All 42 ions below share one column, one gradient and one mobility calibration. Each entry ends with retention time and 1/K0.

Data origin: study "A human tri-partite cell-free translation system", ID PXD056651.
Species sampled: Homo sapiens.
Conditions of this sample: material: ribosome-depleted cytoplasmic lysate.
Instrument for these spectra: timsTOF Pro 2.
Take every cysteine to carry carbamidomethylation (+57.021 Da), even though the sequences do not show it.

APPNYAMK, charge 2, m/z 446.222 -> 1/K0 0.762, RT 21.3 min
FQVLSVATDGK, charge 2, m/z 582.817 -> 1/K0 0.906, RT 61.9 min
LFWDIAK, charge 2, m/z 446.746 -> 1/K0 0.782, RT 78.5 min
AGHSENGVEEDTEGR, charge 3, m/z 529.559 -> 1/K0 0.754, RT 10.2 min
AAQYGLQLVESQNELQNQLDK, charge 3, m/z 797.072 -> 1/K0 0.998, RT 81.6 min
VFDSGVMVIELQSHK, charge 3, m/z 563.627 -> 1/K0 0.863, RT 75.4 min
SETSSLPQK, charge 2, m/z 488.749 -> 1/K0 0.792, RT 14.5 min
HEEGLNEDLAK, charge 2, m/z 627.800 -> 1/K0 0.909, RT 24.2 min
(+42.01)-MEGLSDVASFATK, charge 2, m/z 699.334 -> 1/K0 1.019, RT 100.4 min
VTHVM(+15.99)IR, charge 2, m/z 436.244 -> 1/K0 0.796, RT 14.0 min
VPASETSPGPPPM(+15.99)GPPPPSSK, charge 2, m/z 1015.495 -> 1/K0 1.112, RT 38.2 min
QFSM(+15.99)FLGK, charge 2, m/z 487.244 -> 1/K0 0.838, RT 53.1 min
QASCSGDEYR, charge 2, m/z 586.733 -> 1/K0 0.852, RT 10.0 min
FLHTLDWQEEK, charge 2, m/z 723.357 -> 1/K0 0.997, RT 57.1 min
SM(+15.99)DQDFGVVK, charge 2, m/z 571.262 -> 1/K0 0.862, RT 36.9 min
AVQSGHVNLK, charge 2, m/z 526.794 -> 1/K0 0.860, RT 14.0 min
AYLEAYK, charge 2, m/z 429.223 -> 1/K0 0.747, RT 32.7 min
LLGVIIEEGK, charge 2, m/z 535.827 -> 1/K0 0.876, RT 70.0 min
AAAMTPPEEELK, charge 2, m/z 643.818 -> 1/K0 0.955, RT 44.2 min
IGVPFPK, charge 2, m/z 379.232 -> 1/K0 0.725, RT 58.7 min
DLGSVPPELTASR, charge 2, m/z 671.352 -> 1/K0 0.966, RT 64.3 min
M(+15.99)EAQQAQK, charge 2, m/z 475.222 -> 1/K0 0.782, RT 2.6 min
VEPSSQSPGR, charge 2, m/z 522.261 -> 1/K0 0.813, RT 10.3 min
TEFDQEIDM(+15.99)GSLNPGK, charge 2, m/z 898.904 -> 1/K0 1.062, RT 58.5 min
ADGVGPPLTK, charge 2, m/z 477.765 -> 1/K0 0.795, RT 33.7 min
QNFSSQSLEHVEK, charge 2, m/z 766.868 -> 1/K0 1.040, RT 33.2 min
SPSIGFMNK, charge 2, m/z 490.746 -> 1/K0 0.805, RT 48.7 min
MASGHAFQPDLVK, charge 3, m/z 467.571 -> 1/K0 0.803, RT 43.6 min
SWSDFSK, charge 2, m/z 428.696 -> 1/K0 0.780, RT 37.4 min
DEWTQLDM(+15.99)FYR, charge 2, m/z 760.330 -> 1/K0 0.997, RT 85.1 min
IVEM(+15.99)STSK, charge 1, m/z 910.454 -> 1/K0 1.226, RT 9.5 min
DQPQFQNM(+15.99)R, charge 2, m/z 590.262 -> 1/K0 0.868, RT 19.6 min
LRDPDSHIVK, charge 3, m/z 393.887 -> 1/K0 0.714, RT 16.1 min
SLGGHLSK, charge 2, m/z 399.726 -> 1/K0 0.749, RT 10.3 min
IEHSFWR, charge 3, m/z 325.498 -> 1/K0 0.682, RT 34.7 min
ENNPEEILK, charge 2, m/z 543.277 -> 1/K0 0.879, RT 41.0 min
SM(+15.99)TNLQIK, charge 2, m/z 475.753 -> 1/K0 0.817, RT 25.2 min
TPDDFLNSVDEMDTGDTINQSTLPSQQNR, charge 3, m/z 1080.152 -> 1/K0 1.060, RT 86.9 min
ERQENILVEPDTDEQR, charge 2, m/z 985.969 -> 1/K0 1.111, RT 41.0 min
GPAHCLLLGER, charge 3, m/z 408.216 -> 1/K0 0.713, RT 40.0 min
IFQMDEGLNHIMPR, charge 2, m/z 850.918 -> 1/K0 1.107, RT 76.0 min
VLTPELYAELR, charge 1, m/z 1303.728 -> 1/K0 1.513, RT 77.5 min